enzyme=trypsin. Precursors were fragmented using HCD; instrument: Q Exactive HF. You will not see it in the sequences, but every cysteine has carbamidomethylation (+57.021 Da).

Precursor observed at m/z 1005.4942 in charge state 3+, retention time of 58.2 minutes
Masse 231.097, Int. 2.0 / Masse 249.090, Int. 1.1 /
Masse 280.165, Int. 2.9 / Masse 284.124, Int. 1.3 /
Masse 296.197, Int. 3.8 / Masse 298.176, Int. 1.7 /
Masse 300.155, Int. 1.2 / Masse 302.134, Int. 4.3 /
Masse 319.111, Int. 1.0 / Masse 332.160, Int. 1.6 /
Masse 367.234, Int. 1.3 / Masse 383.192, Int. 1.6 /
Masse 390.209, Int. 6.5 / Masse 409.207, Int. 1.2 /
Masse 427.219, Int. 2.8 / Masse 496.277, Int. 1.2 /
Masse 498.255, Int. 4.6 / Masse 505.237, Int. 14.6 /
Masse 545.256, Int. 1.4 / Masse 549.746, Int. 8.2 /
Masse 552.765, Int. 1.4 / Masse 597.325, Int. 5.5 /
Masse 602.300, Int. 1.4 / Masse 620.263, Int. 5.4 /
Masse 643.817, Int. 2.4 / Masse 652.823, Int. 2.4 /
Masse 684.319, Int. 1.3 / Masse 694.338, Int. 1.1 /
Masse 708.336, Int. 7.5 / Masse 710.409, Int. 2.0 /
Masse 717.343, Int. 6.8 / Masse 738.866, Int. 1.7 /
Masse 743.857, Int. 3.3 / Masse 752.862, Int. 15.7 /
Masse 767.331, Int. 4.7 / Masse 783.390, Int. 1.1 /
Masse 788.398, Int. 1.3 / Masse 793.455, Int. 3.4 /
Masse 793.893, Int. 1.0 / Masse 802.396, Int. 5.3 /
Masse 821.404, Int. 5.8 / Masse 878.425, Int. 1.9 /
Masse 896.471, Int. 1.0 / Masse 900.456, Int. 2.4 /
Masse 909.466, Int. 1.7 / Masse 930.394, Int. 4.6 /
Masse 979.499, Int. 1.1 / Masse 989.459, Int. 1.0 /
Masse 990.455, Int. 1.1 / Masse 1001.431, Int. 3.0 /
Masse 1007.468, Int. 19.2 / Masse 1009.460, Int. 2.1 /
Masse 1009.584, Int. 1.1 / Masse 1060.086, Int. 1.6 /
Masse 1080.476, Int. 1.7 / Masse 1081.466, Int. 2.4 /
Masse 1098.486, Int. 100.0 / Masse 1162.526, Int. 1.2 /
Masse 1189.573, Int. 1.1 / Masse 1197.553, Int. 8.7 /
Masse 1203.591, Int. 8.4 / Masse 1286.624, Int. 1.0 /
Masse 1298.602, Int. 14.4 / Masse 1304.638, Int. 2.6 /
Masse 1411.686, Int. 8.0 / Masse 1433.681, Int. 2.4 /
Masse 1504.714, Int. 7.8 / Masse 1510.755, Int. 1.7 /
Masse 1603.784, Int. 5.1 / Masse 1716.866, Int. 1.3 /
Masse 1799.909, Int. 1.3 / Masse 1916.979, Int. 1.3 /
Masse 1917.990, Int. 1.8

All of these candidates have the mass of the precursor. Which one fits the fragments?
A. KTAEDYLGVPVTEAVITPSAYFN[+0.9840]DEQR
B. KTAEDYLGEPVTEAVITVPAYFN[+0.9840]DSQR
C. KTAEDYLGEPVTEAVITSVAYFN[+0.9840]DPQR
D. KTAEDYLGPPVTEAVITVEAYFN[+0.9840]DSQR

B, i.e. KTAEDYLGEPVTEAVITVPAYFN[+0.9840]DSQR. The b and y ion matches total 3 for A, 30 for B, 21 for C and 9 for D.

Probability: 99%
Marked peaks: int. TE = 231.097; int. PVT-H2O = 280.165; int. GEP = 284.124; int. PVT = 298.176; int. LGE = 300.155; int. TAE = 302.134; int. PAY = 332.160; int. GEPV = 383.192; y3 = 390.209; int. EPVT = 427.219; int. PVTEA = 498.255; y4 = 505.237; b5 = 545.256; y9++ = 549.746; b10++ = 552.765; int. PVTEAV = 597.325; b11++ = 602.300; y5 = 620.263; b12-H2O++ = 643.817; b12++ = 652.823; b13-H2O++ = 708.336; b13++ = 717.343; b14-H2O++ = 743.857; b14++ = 752.862; y6 = 767.331; b15++ = 802.396; b7 = 821.404; b8 = 878.425; b17-H2O++ = 900.456; b17++ = 909.466; y7 = 930.394; b9-H2O = 989.459; b9-H2O M+1 = 990.455; y8 = 1001.431; b9 = 1007.468; y9-H2O = 1080.476; y9-NH3 = 1081.466; y9 = 1098.486; y10 = 1197.553; b11 = 1203.591; b12-H2O = 1286.624; y11 = 1298.602; b12 = 1304.638; y12 = 1411.686; b13 = 1433.681; b14 = 1504.714; y13 = 1510.755; b15 = 1603.784; b16 = 1716.866; b17-H2O = 1799.909; b18 = 1916.979; b18 M+1 = 1917.990